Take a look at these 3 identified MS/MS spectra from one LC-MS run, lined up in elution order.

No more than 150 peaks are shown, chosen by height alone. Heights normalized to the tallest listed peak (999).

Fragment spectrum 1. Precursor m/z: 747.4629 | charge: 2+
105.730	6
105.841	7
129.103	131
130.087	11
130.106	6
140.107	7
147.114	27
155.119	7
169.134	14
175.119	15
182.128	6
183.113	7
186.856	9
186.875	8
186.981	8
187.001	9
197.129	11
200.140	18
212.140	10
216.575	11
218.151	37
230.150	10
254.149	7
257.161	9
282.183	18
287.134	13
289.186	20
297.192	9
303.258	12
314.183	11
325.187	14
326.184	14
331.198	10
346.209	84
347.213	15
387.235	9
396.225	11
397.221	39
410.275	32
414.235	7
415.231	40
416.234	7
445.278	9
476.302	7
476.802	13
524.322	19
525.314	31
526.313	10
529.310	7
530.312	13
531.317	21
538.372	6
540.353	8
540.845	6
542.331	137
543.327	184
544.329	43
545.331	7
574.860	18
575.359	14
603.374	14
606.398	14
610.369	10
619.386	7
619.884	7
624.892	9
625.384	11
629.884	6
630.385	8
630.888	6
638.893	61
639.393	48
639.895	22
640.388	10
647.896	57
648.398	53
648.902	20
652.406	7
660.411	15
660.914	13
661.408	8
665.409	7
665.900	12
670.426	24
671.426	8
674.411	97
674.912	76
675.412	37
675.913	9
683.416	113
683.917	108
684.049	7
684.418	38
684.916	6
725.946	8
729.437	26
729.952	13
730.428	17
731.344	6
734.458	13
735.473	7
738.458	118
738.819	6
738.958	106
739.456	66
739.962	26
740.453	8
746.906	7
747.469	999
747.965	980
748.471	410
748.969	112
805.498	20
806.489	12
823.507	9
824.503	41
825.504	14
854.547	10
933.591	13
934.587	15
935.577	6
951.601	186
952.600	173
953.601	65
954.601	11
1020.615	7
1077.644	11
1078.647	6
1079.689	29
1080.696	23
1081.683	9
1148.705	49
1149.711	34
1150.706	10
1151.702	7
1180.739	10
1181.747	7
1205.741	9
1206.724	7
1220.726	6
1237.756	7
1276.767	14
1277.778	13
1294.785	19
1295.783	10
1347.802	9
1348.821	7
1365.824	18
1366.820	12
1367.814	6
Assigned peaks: 147.114 [y_1], 218.151 [y_2], 289.186 [y_3], 346.209 [y_4], 445.278 [y_5], 542.331 [y_6], 670.426 [y_7], 854.547 [y_8], 951.601 [y_9], 476.302 [y_9++], 1079.689 [y_10], 540.353 [y_10++], 1180.739 [y_11], 1237.756 [y_12], 619.386 [y_12++], 1294.785 [y_13], 647.896 [y_13++], 1365.824 [y_14], 683.416 [y_14++], 200.140 [b_2], 257.161 [b_3], 314.183 [b_4], 415.231 [b_5], 543.327 [b_6], 640.388 [b_7], 824.503 [b_8], 476.802 [b_9++], 1148.705 [b_11], 574.860 [b_11++], 1205.741 [b_12], 603.374 [b_12++], 1276.767 [b_13], 638.893 [b_13++], 1347.802 [b_14], 674.411 [b_14++], 129.103 [y_1-H2O], 130.087 [y_1-NH3], 1220.726 [y_12-NH3], 182.128 [b_2-H2O], 183.113 [b_2-NH3], 397.221 [b_5-H2O], 525.314 [b_6-H2O], 806.489 [b_8-H2O], 934.587 [b_9-H2O], 935.577 [b_9-NH3], 629.884 [b_13-H2O++], 630.385 [b_13-NH3++], 665.409 [b_14-H2O++], 665.900 [b_14-NH3++], 387.235 [a_5], 738.458 [prec-H2O++], 169.134 [internal PV-CO], 197.129 [internal PV], 212.140 [internal TK-H2O], 230.150 [internal TK], 254.149 [internal PVG], 282.183 [internal PK[Propionyl]], 287.134 [internal AGGT], 325.187 [internal PVGA], 396.225 [internal PVGAA], 410.275 [internal KPK[Propionyl]], 538.372 [internal KPK[Propionyl]K], 606.398 [internal PK[Propionyl]KPV], 130.106 [y_1-H2O isotope], 347.213 [y_4 isotope], 416.234 [b_5 isotope], 526.313 [b_6-H2O isotope], 544.329 [b_6 isotope], 545.331 [b_6 2nd isotope], 575.359 [b_11++ isotope], 619.884 [y_12++ isotope], 630.888 [b_13-NH3++ isotope], 639.393 [b_13++ isotope], 639.895 [b_13++ 2nd isotope], 648.398 [y_13++ isotope], 648.902 [y_13++ 2nd isotope], 671.426 [y_7 isotope], 674.912 [b_14++ isotope], 675.412 [b_14++ 2nd isotope], 675.913 [b_14++ 3rd isotope], 683.917 [y_14++ isotope], 684.418 [y_14++ 2nd isotope], 684.916 [y_14++ 3rd isotope], 738.958 [prec-H2O++ isotope], 739.456 [prec-H2O++ 2nd isotope], 739.962 [prec-H2O++ 3rd isotope], 825.504 [b_8 isotope], 952.600 [y_9 isotope], 953.601 [y_9 2nd isotope], 954.601 [y_9 3rd isotope], 1080.696 [y_10 isotope], 1149.711 [b_11 isotope], 1150.706 [b_11 2nd isotope], 1151.702 [b_11 3rd isotope], 1181.747 [y_11 isotope], 1277.778 [b_13 isotope], 1295.783 [y_13 isotope], 1366.820 [y_14 isotope], 1367.814 [y_14 2nd isotope]
Proposed peptide: KAGGTKPK[Propionyl]KPVGAAK (0.90)

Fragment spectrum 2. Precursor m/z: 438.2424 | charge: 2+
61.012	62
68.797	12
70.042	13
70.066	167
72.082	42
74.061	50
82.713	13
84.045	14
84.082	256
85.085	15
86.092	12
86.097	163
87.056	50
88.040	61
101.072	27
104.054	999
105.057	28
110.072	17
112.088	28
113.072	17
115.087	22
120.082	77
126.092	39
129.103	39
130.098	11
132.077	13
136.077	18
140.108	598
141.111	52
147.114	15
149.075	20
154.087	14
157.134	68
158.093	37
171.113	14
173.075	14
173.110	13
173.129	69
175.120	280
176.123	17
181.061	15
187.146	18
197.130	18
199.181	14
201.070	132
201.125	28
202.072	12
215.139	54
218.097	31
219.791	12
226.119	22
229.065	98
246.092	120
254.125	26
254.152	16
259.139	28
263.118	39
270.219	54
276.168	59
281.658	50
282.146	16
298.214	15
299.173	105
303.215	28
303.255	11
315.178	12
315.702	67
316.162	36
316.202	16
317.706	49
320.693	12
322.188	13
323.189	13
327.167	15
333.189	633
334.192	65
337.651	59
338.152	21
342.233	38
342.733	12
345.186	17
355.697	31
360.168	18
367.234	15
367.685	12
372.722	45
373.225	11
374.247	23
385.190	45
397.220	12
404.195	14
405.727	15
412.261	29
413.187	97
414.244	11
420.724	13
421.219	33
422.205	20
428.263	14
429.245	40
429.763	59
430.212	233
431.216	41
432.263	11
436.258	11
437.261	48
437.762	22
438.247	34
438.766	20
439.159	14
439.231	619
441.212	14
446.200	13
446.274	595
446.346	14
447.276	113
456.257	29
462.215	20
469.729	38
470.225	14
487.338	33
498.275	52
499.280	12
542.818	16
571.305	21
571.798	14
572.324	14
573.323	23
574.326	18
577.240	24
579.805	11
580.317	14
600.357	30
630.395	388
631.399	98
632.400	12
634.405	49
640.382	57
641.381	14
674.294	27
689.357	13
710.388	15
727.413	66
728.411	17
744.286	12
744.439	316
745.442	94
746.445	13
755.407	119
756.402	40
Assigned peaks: 175.120 [y_1], 276.168 [y_2], 333.189 [y_3], 446.274 [y_4], 630.395 [y_5], 315.702 [y_5++], 744.439 [y_6], 372.722 [y_6++], 246.092 [b_2], 430.212 [b_3], 158.093 [y_1-NH3], 259.139 [y_2-NH3], 315.178 [y_3-H2O], 316.162 [y_3-NH3], 428.263 [y_4-H2O], 727.413 [y_6-NH3], 229.065 [b_2-NH3], 413.187 [b_3-NH3], 218.097 [a_2], 171.113 [internal LG], 270.219 [internal K[Propionyl]L-CO], 298.214 [internal K[Propionyl]L], 299.173 [internal NK[Propionyl]], 74.061 [T immonium], 86.097 [L/I immonium], 87.056 [N immonium], 104.054 [M immonium], 112.088 [R-NH3 immonium], 105.057 [M immonium isotope], 176.123 [y_1 isotope], 316.202 [y_5++ isotope], 334.192 [y_3 isotope], 373.225 [y_6++ isotope], 431.216 [b_3 isotope], 447.276 [y_4 isotope], 631.399 [y_5 isotope], 632.400 [y_5 2nd isotope], 728.411 [y_6-NH3 isotope], 745.442 [y_6 isotope], 746.445 [y_6 2nd isotope]
Proposed peptide: MNK[Propionyl]LGTR (0.90)

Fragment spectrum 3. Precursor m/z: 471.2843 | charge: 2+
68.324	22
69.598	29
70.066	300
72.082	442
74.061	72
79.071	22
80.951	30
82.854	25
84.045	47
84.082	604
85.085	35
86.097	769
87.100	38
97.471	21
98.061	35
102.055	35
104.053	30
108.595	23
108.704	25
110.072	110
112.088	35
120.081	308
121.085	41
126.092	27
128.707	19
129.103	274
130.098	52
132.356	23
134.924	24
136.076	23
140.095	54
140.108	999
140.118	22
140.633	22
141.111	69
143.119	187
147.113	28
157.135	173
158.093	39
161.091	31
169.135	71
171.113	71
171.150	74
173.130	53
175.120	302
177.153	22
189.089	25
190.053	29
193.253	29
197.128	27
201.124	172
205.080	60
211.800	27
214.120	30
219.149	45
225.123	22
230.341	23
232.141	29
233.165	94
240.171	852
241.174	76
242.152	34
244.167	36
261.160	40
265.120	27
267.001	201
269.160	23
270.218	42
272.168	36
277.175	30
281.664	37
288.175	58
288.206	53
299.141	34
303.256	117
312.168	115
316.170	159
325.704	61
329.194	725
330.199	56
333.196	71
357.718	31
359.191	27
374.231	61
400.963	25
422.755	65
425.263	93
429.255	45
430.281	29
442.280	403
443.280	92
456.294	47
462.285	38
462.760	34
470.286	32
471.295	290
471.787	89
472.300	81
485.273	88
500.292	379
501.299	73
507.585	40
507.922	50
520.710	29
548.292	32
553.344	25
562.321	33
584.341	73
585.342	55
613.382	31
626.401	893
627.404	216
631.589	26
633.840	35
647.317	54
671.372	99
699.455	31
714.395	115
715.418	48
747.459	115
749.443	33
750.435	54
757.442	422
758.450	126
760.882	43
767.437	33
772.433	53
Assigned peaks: 175.120 [y_1], 232.141 [y_2], 329.194 [y_3], 442.280 [y_4], 626.401 [y_5], 757.442 [y_6], 316.170 [b_2], 500.292 [b_3], 613.382 [b_4], 158.093 [y_1-NH3], 312.168 [y_3-NH3], 299.141 [b_2-NH3], 749.443 [b_6-H2O], 157.135 [a_1], 288.175 [a_2], 462.285 [prec-H2O++], 429.255 [internal MK[Propionyl]L], 70.066 [P immonium], 86.097 [L/I immonium], 104.053 [M immonium], 112.088 [R-NH3 immonium], 87.100 [L/I immonium isotope], 330.199 [y_3 isotope], 443.280 [y_4 isotope], 501.299 [b_3 isotope], 627.404 [y_5 isotope], 758.450 [y_6 isotope]
Proposed peptide: K[Propionyl]MK[Propionyl]LPGR (0.90)

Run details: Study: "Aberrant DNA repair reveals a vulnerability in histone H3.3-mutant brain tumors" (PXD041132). Derived from Homo sapiens. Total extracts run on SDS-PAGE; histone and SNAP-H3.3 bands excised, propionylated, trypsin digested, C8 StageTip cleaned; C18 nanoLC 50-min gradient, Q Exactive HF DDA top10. Sample conditions: strain: U2OS; material: cells (histone gel bands from total extract). Proteins were cut into peptides with trypsin. For these measurements the instrument was Q Exactive HF and fragmentation was done by HCD.